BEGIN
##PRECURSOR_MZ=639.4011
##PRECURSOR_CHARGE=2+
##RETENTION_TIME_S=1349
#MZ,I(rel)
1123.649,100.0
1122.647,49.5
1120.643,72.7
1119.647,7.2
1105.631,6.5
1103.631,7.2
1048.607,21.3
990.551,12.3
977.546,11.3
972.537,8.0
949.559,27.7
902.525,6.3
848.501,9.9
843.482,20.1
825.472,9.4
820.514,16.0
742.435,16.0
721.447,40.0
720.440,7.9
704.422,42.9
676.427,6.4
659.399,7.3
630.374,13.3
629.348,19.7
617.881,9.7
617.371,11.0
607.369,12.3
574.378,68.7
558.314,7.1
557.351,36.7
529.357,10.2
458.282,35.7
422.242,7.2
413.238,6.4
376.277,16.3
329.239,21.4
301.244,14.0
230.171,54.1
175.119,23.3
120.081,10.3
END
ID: [TMT6plex]-VEVFPTK[TMT6plex] - 98%
Mods: a TMT 6/10/11-plex tag on the N-terminus and a TMT 6/10/11-plex tag on K7; Formula: C55[13C]8H102N10[15N]2O15; Calculated mass: 1276.7797 Da; Intensity explained: 46%; Backbone bonds with an ion: 5 of 6; Protein match: SRCR domain-containing protein (CHLRE_06g296300v5, A0A2K3DQM2); Neutral mass: 1276.788 Da; Residues the ladder does not order: P5-T6
Labelled peaks: 574.378 [y3], 230.171 [cleaved tag], 704.422 [b4], 721.447 [y4], 557.351 [b3], 458.282 [b2], 949.559 [y6], 329.239 [b1], 376.277 [y1], 820.514 [y5], 301.244 [a1], 120.081 [immonium F], 529.357 [a3], 676.427 [a4], 902.525 [b6]

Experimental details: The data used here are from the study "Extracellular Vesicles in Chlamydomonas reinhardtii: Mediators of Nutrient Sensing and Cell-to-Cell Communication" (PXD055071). Material from Chlamydomonas reinhardtii was analysed. The sample: material: extracellular vesicles from culture medium. Cleaved with trypsin. The instrument in this experiment was Orbitrap Fusion; ions were fragmented by HCD.